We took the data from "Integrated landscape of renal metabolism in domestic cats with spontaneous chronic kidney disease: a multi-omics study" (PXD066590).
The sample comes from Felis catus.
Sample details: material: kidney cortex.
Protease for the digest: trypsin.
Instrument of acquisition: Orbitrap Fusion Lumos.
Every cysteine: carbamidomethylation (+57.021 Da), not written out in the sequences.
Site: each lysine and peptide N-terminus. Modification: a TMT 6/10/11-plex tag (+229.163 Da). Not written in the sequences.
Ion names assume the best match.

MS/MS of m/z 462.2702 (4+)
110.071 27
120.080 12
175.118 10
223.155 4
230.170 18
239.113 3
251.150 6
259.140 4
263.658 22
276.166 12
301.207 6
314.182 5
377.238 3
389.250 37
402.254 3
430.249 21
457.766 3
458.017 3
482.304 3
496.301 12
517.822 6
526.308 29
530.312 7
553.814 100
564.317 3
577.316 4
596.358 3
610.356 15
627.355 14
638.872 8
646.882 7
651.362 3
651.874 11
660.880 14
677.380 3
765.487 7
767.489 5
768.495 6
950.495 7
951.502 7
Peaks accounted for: {"y1": 175.118, "y2": 276.166, "y3": 389.250, "y4": 526.308, "y4^2+": 263.658, "y5": 627.355, "y5^2+": 314.182, "b1": 301.207, "b2": 430.249, "b3": 577.316, "b5^2+": 496.301, "b6^2+": 553.814, "b7^2+": 610.356, "b8^2+": 660.880, "y2-NH3": 259.140, "b8-H2O^2+": 651.874, "a2": 402.254, "p-H2O^4+": 457.766, "p-NH3^4+": 458.017, "HL-CO internal": 223.155, "TH internal": 239.113, "HL internal": 251.150, "GKD internal": 530.312, "FGKD internal": 677.380, "Imm-H": 110.071, "Imm-F": 120.080, "intact tag": 230.170}
Assignment: AEFGKDLTHLTR (very strong, 99%)
Elemental formula: C77[13C]8H138N20[15N]2O23; Precursor error: +0.1 ppm; Intensity explained: 85%; Bond coverage: 10 of 11; Measured neutral mass: 1845.052 Da